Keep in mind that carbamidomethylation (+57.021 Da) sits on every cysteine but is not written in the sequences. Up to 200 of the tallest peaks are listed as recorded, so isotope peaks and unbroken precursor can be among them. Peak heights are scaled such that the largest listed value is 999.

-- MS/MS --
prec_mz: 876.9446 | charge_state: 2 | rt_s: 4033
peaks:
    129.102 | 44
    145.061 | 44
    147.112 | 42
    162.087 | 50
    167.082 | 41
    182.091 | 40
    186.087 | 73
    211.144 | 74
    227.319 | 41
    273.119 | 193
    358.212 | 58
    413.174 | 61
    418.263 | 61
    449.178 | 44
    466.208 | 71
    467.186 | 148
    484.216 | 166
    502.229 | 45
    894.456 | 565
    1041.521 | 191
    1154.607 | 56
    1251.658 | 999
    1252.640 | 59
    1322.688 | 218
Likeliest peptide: GTSGQAPLFPSEYSLAK
Confidence in the match: fairly high, 90%
PTMs: none; Mass error: +0.9 ppm; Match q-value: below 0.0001; Neutral mass: 1751.875 Da; Residues the ladder does not order: G1-Q5, P10-Y13, S14-A16
Fragment ions:
- y1-18, 129.102
- internal-SG, 145.061
- y1, 147.112
- internal-GQ, 186.087
- internal-PL, 211.144
- internal-SGQ, 273.119
- internal-PLF, 358.212
- b5-18, 413.174
- y4, 418.263
- b6-18, 484.216
- b6, 502.229
- y8, 894.456
- y9, 1041.521
- y10, 1154.607
- y11, 1251.658
- y12, 1322.688

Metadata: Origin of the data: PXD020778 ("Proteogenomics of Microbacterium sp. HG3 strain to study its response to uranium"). The sample was prepared from Microbacterium sp. Experimental condition: strain: HG3. The proteins underwent trypsin digestion. The instrument was Q Exactive HF.